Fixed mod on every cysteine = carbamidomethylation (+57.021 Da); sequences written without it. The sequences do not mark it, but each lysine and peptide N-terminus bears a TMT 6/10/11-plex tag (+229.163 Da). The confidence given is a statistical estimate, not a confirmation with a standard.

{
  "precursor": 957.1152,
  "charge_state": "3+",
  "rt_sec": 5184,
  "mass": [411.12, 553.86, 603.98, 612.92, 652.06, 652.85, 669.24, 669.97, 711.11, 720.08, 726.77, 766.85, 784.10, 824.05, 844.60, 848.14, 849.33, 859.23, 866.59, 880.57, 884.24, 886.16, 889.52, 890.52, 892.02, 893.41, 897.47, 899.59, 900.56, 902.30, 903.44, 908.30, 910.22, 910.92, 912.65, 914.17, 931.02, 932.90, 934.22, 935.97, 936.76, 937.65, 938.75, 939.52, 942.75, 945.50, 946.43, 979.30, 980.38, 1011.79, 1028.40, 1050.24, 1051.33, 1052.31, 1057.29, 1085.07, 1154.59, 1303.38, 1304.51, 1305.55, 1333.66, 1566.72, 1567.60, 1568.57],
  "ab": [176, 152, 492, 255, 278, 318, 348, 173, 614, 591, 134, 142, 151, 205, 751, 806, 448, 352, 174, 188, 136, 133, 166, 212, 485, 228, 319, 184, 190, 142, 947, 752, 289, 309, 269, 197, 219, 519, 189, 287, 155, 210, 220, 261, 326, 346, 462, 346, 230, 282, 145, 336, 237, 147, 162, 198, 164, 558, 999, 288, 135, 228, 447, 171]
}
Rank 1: TPPPSY[Phospho]NSALTQPGVAMPTSGDSER 0.50; alternatively TPPPS[Phospho]YNSALTQPGVAMPTSGDSER 0.15; alternatively T[Phospho]PPPSYNSALTQPGVAMPTSGDSER 0.15; alternatively TPPPSYNS[Phospho]ALTQPGVAMPTSGDSER 0.10
The fragments leave the site open.
Source protein: UV radiation resistance-associated protein (Uvrag, Q8K245)
Protein positions: 517-541
Precursor neutral mass: 2868.324 Da
Annotated peaks for the first candidate: y12²⁺ 603.98; y13²⁺ 652.06; y15²⁺ 766.85; b12²⁺ 784.10; y8 848.14; y8 isotope 849.33; y17²⁺ 859.23; y18-H2O²⁺ 893.41; y18²⁺ 902.30; b15²⁺ 910.92; b6-H2O 934.22; b16²⁺ 946.43; y9 979.30; y9 isotope 980.38; b17²⁺ 1011.79; y10 1050.24; y10 isotope 1051.33; y13 1303.38; b12 1566.72

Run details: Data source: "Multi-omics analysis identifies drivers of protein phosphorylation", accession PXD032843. The sample comes from Mus musculus. Experimental condition: strain: Collaborative Cross strains (mixed in multiplex); material: liver; treatment: fasted 6 hours; extract: Fe-NTA phosphopeptide enrichment; multiplexed samples: male and female mice of 58 Collaborative Cross strains plus pooled reference. The protein sample was treated with trypsin for digestion. Ions fragmented via CID. The fragment scans are low resolution (about ±0.5 m/z).